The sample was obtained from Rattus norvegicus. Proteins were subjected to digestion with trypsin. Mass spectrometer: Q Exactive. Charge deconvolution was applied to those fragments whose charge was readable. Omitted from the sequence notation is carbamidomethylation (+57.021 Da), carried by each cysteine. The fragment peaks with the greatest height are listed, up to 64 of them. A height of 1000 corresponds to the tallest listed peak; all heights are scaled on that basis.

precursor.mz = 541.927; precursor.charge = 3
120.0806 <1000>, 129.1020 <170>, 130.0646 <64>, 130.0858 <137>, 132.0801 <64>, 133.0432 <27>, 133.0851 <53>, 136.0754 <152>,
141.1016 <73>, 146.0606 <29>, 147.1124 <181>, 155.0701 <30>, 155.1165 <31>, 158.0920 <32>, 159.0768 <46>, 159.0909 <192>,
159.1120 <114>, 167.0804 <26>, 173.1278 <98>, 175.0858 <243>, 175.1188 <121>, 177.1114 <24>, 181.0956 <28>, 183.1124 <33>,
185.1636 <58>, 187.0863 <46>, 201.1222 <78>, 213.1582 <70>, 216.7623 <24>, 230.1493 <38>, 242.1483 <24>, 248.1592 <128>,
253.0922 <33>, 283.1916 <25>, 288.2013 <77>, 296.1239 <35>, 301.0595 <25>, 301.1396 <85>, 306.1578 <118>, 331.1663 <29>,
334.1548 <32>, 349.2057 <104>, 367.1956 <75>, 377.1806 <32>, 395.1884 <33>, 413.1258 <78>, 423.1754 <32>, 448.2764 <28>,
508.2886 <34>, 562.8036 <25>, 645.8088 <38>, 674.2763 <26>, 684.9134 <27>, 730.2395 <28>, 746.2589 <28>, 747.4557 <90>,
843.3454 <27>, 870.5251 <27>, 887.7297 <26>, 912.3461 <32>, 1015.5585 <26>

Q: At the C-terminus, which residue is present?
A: K = lysine.

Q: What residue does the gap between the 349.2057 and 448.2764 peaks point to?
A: Difference 99.0707, in line with valine (V) (residue mass 99.0684).

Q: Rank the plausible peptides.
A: FWCDHMSLVVTTK, 99%

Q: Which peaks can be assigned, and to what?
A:
- immonium F, 120.0806
- y1-H2O, 129.1020
- y1-NH3, 130.0858
- immonium C(cam), 133.0432
- y1, 147.1124
- immonium W, 159.0909
- SL-CO internal, 173.1278
- SL-H2O internal, 183.1124
- LV-CO internal, 185.1636
- SL internal, 201.1222
- LV internal, 213.1582
- y2-H2O, 230.1493
- y2, 248.1592
- DH internal, 253.0922
- a2, 306.1578
- b2, 334.1548
- y3, 349.2057
- y4, 448.2764
- y9++, 508.2886
- y11++, 645.8088
- b5, 746.2589
- y7, 747.4557
- y9, 1015.5585

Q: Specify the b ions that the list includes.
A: b2 and b5.

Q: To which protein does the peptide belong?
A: Dystonin (Dst, A0A8I5ZQD4), residues 6256 to 6268 (shared; other genes: 1).